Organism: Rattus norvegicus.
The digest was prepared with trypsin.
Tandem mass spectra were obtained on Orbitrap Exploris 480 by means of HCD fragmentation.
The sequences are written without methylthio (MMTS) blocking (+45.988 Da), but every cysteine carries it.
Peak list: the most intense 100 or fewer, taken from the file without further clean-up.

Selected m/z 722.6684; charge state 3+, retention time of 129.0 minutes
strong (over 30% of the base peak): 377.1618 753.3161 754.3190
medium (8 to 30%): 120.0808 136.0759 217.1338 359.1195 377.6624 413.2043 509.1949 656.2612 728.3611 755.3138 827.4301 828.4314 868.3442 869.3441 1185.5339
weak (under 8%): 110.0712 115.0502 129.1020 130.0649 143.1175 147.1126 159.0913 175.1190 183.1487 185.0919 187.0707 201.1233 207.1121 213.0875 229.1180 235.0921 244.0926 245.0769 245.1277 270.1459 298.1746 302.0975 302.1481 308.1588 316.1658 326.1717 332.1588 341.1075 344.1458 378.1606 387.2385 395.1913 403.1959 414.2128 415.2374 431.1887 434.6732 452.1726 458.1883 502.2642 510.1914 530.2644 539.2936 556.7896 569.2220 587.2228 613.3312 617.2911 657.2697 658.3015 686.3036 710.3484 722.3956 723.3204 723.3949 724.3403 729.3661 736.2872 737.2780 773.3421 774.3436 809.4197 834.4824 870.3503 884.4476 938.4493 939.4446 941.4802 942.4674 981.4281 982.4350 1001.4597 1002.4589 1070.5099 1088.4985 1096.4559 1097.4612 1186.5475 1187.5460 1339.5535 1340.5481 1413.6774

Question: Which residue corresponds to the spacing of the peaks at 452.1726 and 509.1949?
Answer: The peaks are 57.0223 apart, matching glycine (G) with residue mass 57.0215.

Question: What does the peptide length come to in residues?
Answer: A total of 20 residues.

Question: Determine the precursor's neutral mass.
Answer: In daltons, 2164.983, from (m/z − 1.00728) × 3.

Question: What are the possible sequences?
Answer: DPLSPFAVGGEDLDPFGCQR (prob. 90%)

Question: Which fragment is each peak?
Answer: 115.0502 is int. GG, 120.0808 is immonium F, 175.1190 is y(1), 185.0919 is a(2), 187.0707 is int. GE, 201.1233 is int. LS, 213.0875 is b(2), 217.1338 is int. PF-CO, 229.1180 is int. DL, 244.0926 is int. GGE, 245.0769 is int. ED, 245.1277 is int. PF, 298.1746 is a(3), 302.0975 is int. GED, 302.1481 is int. PFG, 308.1588 is b(3)-H2O, 316.1658 is int. PFA, 326.1717 is b(3), 332.1588 is int. SPF, 344.1458 is int. DLD, 359.1195 is int. GGED, 377.1618 is y(6)++, 377.6624 is y(6)++ isotope, 378.1606 is y(6)++ 2nd isotope, 395.1913 is b(4)-H2O, 403.1959 is int. SPFA, 413.2043 is b(4), 415.2374 is int. PFAV, 434.6732 is y(7)++, 452.1726 is y(3), 509.1949 is y(4), 613.3312 is int. PLSPFA, 656.2612 is y(5), 657.2697 is y(5) isotope, 710.3484 is b(7)-H2O, 728.3611 is b(7), 729.3661 is b(7) isotope, 736.2872 is y(6)-NH3, 753.3161 is y(6), 754.3190 is y(6) isotope, 809.4197 is b(8)-H2O, 827.4301 is b(8), 828.4314 is b(8) isotope, 868.3442 is y(7), 869.3441 is y(7) isotope, 870.3503 is y(7) 2nd isotope, 884.4476 is b(9), 941.4802 is b(10), 981.4281 is y(8), 982.4350 is y(8) isotope, 1070.5099 is b(11), 1096.4559 is y(9), 1097.4612 is y(9) isotope, 1185.5339 is b(12), 1186.5475 is b(12) isotope, 1187.5460 is b(12) 2nd isotope, 1339.5535 is y(12), 1340.5481 is y(12) isotope

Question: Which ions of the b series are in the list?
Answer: b2, b3, b4, b7, b8, b9, b10, b11 and b12.